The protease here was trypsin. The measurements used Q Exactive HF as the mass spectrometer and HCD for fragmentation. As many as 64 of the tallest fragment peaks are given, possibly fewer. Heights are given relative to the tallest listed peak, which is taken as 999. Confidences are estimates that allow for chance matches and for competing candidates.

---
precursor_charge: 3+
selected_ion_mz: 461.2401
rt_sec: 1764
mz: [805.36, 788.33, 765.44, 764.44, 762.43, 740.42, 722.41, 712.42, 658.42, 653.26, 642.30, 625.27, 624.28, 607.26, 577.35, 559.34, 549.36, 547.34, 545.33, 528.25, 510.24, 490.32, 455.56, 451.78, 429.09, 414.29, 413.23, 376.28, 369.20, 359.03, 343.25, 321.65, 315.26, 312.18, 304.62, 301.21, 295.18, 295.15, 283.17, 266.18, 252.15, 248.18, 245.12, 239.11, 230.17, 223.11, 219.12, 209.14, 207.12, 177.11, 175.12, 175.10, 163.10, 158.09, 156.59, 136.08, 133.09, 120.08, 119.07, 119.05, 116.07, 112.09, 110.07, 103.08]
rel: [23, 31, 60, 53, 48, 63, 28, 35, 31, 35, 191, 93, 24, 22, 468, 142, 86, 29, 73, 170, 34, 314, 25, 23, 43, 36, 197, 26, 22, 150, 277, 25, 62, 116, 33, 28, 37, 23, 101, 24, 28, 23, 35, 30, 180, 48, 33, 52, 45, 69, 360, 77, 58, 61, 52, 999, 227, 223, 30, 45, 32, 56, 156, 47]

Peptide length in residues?
The peptide has 9 residues.

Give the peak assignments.
175.12 = y1 +R, 312.18 = y2 +H, 156.59 = y2++, 413.23 = y3 +T, 207.12 = y3++, 528.25 = y4 +D, 642.30 = y5 +N, 321.65 = y5++, 805.36 = y6 +Y, 343.25 = b1 +(tmt)-L, 490.32 = b2 +F, 577.35 = b3 +S, 740.42 = b4 +Y, 158.09 = y1-NH3, 295.15 = y2-NH3, 510.24 = y4-H2O, 624.28 = y5-H2O, 625.27 = y5-NH3, 788.33 = y6-NH3, 559.34 = b3-H2O, 722.41 = b4-H2O, 315.26 = a1, 549.36 = a3, 712.42 = a4, 455.56 = prec-NH3+++, 239.11 = int(TH), 110.07 = H immonium, 112.09 = R-NH3 immonium, 120.08 = F immonium, 136.08 = Y immonium, 230.17 = whole tag

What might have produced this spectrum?
(tmt)-LFSYNDTHR
Confidence: 0.99

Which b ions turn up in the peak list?
b1, b2, b3 and b4.

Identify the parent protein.
Catalase (I6LKQ4), residues 351 to 359.